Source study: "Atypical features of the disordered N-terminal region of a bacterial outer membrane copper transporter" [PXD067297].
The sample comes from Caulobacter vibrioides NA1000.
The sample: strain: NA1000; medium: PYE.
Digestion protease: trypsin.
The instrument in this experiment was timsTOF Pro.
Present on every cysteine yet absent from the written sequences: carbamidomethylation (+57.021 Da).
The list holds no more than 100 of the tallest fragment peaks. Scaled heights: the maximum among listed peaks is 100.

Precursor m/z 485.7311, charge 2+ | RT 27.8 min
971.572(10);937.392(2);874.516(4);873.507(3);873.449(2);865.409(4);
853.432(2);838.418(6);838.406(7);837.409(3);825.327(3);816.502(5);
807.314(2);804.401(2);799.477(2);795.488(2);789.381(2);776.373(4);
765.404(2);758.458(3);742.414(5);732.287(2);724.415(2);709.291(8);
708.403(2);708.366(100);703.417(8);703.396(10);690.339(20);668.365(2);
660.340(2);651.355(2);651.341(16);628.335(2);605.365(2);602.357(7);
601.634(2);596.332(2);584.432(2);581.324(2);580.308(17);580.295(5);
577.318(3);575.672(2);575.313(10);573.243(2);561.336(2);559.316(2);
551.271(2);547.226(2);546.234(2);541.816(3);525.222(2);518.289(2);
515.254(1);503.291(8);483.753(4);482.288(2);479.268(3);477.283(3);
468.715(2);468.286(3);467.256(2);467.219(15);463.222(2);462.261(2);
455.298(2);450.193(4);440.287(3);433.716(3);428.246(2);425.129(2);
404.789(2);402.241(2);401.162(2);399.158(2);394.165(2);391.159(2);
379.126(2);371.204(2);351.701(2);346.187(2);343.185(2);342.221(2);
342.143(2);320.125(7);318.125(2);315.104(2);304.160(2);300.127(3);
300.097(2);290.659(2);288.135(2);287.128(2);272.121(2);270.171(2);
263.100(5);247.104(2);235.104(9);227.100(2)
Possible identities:
* DFGAIYER, 98%
Mods: none | Formula: C44H63N11O14 | Mass error: -8.2 ppm | Matched intensity: 47% | Cleavages seen: 5 of 7 | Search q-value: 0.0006 | Residues whose order the peaks leave open: D1-F2, E7-R8
Peaks accounted for:
304.160,y2
467.219,y3
580.308,y4
290.659,y4++
651.341,y5
708.366,y6
263.100,b2
320.125,b3
391.159,b4
287.128,y2-NH3
450.193,y3-NH3
690.339,y6-H2O
837.409,y7-H2O
838.406,y7-NH3
235.104,a2